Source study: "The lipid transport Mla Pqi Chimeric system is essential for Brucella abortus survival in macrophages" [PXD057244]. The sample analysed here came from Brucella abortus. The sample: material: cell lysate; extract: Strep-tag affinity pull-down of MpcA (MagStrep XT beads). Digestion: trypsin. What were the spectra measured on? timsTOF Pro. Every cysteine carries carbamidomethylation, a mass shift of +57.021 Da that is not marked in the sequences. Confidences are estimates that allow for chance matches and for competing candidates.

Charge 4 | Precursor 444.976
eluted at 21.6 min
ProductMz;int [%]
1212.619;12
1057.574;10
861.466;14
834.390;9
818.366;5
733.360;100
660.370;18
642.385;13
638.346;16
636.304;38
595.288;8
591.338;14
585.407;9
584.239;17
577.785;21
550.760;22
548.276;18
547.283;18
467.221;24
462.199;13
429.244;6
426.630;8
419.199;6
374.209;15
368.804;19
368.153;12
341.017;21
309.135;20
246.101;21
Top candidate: PIYAYNGHKPQFADR, probability 0.90
Calculated monoisotopic mass: 1775.8744 Da
Intensity explained: 34%
Bond coverage: 4 of 14
Protein's organism: Brucella abortus
Measured neutral mass: 1775.875 Da
Stretches of unproven order: P1-Y3, A4-H8, Q11-R15
Fragment assignments:
m/z 374.21: b3
m/z 462.20: internal QFAD
m/z 636.30: y5
m/z 733.36: y6
m/z 861.47: y7